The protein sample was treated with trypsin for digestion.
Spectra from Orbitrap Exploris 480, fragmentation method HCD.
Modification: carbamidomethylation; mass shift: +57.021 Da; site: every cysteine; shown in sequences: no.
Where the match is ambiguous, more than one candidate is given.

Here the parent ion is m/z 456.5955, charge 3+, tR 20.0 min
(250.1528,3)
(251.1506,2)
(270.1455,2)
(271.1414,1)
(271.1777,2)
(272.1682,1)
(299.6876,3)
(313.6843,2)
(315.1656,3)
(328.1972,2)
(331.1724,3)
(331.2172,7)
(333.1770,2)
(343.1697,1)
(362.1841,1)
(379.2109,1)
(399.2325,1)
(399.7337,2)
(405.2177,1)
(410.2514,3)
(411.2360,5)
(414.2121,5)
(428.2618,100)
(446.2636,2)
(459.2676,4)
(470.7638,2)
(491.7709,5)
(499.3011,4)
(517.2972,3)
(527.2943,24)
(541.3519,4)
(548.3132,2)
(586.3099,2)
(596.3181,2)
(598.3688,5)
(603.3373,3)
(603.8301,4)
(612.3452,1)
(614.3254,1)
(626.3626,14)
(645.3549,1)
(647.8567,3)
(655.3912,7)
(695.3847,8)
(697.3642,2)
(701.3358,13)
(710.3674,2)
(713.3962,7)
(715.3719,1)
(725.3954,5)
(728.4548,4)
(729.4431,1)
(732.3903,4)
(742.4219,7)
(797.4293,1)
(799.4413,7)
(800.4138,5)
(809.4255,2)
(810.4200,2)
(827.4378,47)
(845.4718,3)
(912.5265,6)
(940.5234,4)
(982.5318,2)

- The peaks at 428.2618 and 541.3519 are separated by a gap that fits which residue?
  The two peaks differ by 113.0901; this matches leucine or isoleucine (L/I), residue mass 113.0841.

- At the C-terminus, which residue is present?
  Arginine (R).

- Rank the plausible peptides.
  ARDALVSNIPVGR
Certainty: 0.99

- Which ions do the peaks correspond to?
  [(271.1777, "y5^2"), (313.6843, "b6^2"), (315.1656, "int(SNI)"), (328.1972, "y6^2"), (343.1697, "b3"), (405.2177, "b8-18^2"), (410.2514, "y4-18"), (411.2360, "y4-17"), (414.2121, "b4"), (428.2618, "y4"), (470.7638, "b9^2"), (499.3011, "a5"), (527.2943, "b5"), (541.3519, "y5"), (598.3688, "a6"), (626.3626, "b6"), (655.3912, "y6"), (695.3847, "b7-18"), (713.3962, "b7"), (725.3954, "y7-17"), (742.4219, "y7"), (799.4413, "a8"), (809.4255, "b8-18"), (810.4200, "b8-17"), (827.4378, "b8"), (912.5265, "a9"), (940.5234, "b9")]

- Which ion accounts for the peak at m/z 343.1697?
  You are looking at b3 at m/z 343.1697, which corresponds to the first 3 residues (ARD), charge 1+.

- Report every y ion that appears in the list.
  y4, y5, y6 and y7.

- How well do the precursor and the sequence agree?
  m/z calculated: 456.5966. Resulting error: -2.5 ppm.

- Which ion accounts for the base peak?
  m/z 428.2618 is y4: the last 4 residues (PVGR), charge 1+.